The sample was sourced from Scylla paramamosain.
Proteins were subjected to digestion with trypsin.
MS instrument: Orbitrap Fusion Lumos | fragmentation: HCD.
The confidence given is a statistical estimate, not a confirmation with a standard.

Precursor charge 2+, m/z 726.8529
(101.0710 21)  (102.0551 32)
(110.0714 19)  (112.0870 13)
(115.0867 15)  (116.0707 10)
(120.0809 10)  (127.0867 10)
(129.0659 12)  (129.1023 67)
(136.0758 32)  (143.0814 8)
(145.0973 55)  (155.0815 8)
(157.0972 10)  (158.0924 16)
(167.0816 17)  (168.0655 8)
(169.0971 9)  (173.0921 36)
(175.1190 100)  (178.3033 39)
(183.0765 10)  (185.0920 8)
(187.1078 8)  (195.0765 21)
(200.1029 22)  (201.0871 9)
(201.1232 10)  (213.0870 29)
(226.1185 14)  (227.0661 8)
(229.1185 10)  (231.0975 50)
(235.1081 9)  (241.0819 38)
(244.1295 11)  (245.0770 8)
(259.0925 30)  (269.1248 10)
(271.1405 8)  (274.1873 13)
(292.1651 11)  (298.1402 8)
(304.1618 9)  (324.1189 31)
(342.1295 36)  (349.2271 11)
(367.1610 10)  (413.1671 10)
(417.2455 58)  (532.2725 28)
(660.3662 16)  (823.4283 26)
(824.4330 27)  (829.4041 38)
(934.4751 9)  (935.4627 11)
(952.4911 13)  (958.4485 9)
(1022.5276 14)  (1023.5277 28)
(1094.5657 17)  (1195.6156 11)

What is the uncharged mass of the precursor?
Subtract 1.00728 from the m/z and multiply the result by 2: 1451.691 Da.

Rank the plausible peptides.
EETAAQYKDLER
Probability correct: 99%

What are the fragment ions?
101.0710: immonium Q, 102.0551: a1, 112.0870: immonium R-NH3, 136.0758: immonium Y, 158.0924: y1-NH3, 175.1190: y1, 226.1185: TAA-H2O internal, 231.0975: a2, 241.0819: b2-H2O, 244.1295: TAA internal, 259.0925: b2, 271.1405: AAQ internal, 304.1618: y2, 342.1295: b3-H2O, 413.1671: b4-H2O, 417.2455: y3, 532.2725: y4, 660.3662: y5, 823.4283: y6, 824.4330: y6+i, 1022.5276: y8

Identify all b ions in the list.
b2.